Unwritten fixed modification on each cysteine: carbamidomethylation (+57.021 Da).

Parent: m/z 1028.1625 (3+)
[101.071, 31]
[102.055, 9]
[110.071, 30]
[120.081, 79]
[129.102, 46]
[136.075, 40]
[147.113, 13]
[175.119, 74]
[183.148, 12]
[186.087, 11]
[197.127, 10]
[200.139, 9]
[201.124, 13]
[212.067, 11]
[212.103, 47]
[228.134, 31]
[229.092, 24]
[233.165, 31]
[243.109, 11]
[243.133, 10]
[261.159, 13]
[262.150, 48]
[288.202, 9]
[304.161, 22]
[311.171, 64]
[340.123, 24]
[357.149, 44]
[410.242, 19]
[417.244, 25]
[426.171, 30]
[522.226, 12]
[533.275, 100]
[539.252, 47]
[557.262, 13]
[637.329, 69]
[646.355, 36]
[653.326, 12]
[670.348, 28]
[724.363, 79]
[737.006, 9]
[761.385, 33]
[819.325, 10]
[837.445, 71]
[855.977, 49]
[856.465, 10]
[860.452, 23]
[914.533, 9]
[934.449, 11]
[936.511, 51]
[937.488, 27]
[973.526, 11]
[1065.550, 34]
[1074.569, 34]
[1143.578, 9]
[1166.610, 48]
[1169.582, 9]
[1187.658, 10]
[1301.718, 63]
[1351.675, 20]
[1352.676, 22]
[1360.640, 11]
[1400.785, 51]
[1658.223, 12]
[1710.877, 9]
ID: NNQSIIFENNQADLENATEVLSGYLER selected as M+1 (40%); else NNQSIIFEN(deam)NQADLENATEVLSGYLER (15%); else NNQSIIFENN(deam)QADLENATEVLSGYLER (15%); else NNQSIIFENNQ(deam)ADLENATEVLSGYLER (10%)
Peak labels (top candidate):
imm Q	101.07
imm E	102.06
imm F	120.08
imm Y	136.08
y1	175.12
int NA	186.09
int SI	201.12
b2-NH3	212.07
b2	229.09
int IF-CO	233.17
int NQ	243.11
int LE	243.13
int IF	261.16
y2	304.16
b3-NH3	340.12
b3	357.15
y3	417.24
b4-H2O	426.17
y9(2+)	533.28
b5-H2O	539.25
b5	557.26
y5	637.33
b6-NH3	653.33
b6	670.35
y6	724.36
y7	837.45
y8	936.51
y9	1065.55
y10	1166.61
y12	1351.68
y12 isotope	1352.68

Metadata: Sample species: Homo sapiens. Recorded for this sample: strain: primary erythroid progenitor (CFU-E) cells; material: whole cell lysate; clinical group: healthy donor; treatment: unstimulated, growth factor deprived; method: label-free LC-MS/MS, Q Exactive. Proteins were cut into peptides with trypsin. Fragmentation method: HCD.